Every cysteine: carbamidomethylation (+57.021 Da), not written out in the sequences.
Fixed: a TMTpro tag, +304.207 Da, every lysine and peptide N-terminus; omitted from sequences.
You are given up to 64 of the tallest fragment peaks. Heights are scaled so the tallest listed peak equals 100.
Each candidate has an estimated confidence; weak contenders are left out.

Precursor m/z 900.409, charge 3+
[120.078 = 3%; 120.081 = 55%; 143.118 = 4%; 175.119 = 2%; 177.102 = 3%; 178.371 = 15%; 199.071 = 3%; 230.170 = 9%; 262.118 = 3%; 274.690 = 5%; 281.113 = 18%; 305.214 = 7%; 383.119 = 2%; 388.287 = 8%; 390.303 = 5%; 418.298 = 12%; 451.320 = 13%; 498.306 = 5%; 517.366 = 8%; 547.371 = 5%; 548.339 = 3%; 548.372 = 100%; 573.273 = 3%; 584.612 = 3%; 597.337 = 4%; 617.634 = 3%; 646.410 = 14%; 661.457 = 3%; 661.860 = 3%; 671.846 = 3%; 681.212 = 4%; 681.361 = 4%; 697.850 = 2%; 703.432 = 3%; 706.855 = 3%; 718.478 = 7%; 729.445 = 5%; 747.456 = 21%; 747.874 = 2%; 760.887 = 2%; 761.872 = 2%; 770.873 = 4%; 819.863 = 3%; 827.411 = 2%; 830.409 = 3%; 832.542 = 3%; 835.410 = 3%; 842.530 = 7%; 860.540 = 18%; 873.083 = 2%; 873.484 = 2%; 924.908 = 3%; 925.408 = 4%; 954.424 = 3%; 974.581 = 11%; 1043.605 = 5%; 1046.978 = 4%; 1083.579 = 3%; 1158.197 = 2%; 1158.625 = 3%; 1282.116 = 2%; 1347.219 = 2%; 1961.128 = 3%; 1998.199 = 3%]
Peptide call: IVETINS(ph)DS(ph)DS(ph)EFGIPK (0.95)
Chemical formula: C96[13C]14H180N21[15N]4O46P3; Explained intensity: 63%; Cleavages seen: 10 of 16; Protein: DNA topoisomerase 2-beta (Top2b, Q64511); Protein positions: 1503-1519
Identified fragments: y1 +K 451.320 | y2 +P 548.372 | y2²⁺ 274.690 | y3 +I 661.457 | y4 +G 718.478 | b1 +I 418.298 | b2 +V 517.366 | b3 +E 646.410 | b4 +T 747.456 | b5 +I 860.540 | b6 +N 974.581 | b4-H2O 729.445 | b5-H2O 842.530 | b7-H3PO4 1043.605 | b8-H3PO4 1158.625 | a1 390.303 | a5 832.542 | imm(F) 120.081 | tag ion 305.214

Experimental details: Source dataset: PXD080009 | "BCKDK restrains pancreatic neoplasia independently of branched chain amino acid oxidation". The sample was taken from Mus musculus. The sample: material: pancreas tissue; extract: phosphopeptide enrichment (Fe-NTA). Proteins were digested with trypsin. Spectra from Orbitrap Fusion Lumos, fragmentation method HCD.